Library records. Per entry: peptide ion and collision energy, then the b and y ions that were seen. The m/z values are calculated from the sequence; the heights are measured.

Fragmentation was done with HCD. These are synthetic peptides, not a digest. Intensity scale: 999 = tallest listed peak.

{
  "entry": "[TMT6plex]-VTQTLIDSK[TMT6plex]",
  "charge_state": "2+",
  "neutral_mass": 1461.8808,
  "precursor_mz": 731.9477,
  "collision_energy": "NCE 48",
  "peaks": [[463.308,999,"y2"],[329.239,929,"b1"],[430.286,450,"b2"],[558.345,450,"b3"],[659.393,420,"b4"],[376.276,270,"y1"],[578.335,250,"y3"],[772.477,170,"b5"],[691.419,110,"y4"],[1000.588,70,"b7"],[804.503,60,"y5"],[905.551,40,"y6"],[885.561,30,"b6"],[1134.657,20,"y8"],[1033.609,10,"y7"]]
}

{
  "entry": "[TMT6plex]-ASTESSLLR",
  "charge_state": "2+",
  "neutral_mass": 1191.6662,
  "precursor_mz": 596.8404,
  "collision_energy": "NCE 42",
  "peaks": [[175.119,999,"y1"],[792.394,420,"b6"],[618.330,190,"b4"],[575.351,180,"y5"],[705.362,180,"b5"],[301.207,170,"b1"],[905.478,120,"b7"],[892.473,110,"y8"],[489.287,100,"b3"],[388.239,80,"b2"],[288.203,70,"y2"],[488.319,40,"y4"],[704.394,40,"y6"],[805.441,40,"y7"],[401.287,30,"y3"]]
}

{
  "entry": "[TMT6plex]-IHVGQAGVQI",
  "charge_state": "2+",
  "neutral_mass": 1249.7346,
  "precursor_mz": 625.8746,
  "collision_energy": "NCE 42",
  "peaks": [[480.313,999,"b2"],[382.734,869,"b5++"],[446.764,519,"b7++"],[418.253,410,"b6++"],[343.254,340,"b1"],[636.403,330,"b4"],[579.382,300,"b3"],[892.520,230,"b7"],[764.462,170,"b5"],[835.499,90,"b6"],[260.160,70,"y2"],[132.102,50,"y1"],[991.589,30,"b8"],[496.298,20,"b8++"]]
}

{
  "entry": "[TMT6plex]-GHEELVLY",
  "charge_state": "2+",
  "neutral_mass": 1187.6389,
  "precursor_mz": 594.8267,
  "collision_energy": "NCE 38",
  "peaks": [[341.672,999,"b4++"],[398.214,539,"b5++"],[682.336,330,"b4"],[795.420,240,"b5"],[424.251,110,"b2"],[894.488,80,"b6"],[295.165,70,"y2"],[553.293,60,"b3"],[182.081,50,"y1"],[447.748,30,"b6++"],[287.192,10,"b1"]]
}

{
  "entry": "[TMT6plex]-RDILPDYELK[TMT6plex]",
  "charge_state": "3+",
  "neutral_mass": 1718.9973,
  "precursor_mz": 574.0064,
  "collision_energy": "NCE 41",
  "peaks": [[470.277,999,"b6++"],[251.153,979,"b2++"],[376.276,669,"y1"],[489.360,599,"y2"],[781.466,330,"y4"],[618.402,290,"y3"],[939.546,290,"b6"],[501.298,220,"b2"],[307.695,190,"b3++"],[727.466,190,"b4"],[364.237,180,"b4++"],[896.493,160,"y5"],[614.382,150,"b3"],[993.545,140,"y6"],[412.763,120,"b5++"],[616.330,90,"b8++"],[193.639,60,"b1++"],[386.271,60,"b1"],[551.808,60,"b7++"],[1231.652,50,"b8"],[1102.609,30,"b7"],[497.276,10,"y6++"]]
}

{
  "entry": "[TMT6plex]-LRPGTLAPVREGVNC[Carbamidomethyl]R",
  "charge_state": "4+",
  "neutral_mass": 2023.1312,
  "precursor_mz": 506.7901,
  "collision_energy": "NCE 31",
  "peaks": [[469.803,999,"b7++"],[543.777,585,"y9++"],[579.296,524,"y10++"],[734.325,378,"y6"],[635.838,366,"y11++"],[564.004,353,"b14+++"],[250.181,341,"b2++"],[605.282,341,"y5"],[175.119,317,"y1"],[763.399,317,"y14++"],[430.945,244,"b10+++"],[449.193,219,"y3"],[567.863,207,"b9++"],[617.347,171,"b15+++"],[434.284,158,"b6++"],[714.872,122,"y13++"],[473.959,110,"b11+++"],[518.329,110,"b8++"],[525.989,110,"b13+++"],[686.362,110,"y12++"],[343.254,85,"b1"],[548.261,85,"y4"],[377.742,73,"b5++"],[509.268,73,"y14+++"],[335.150,61,"y2"],[362.854,49,"y9+++"],[492.966,49,"b12+++"],[274.634,24,"y4++"],[327.218,24,"b4++"]]
}

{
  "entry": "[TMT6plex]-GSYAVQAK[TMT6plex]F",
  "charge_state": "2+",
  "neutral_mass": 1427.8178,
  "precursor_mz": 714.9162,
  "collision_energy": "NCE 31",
  "peaks": [[632.377,999,"b8++"],[707.393,829,"b5"],[608.324,799,"b4"],[722.440,759,"y4"],[835.451,759,"b6"],[594.381,509,"y3"],[906.488,470,"b7"],[523.344,400,"y2"],[892.545,400,"y6"],[821.508,390,"y5"],[537.287,360,"b3"],[374.224,240,"b2"],[1055.609,220,"y7"],[287.192,190,"b1"],[1142.641,190,"y8"]]
}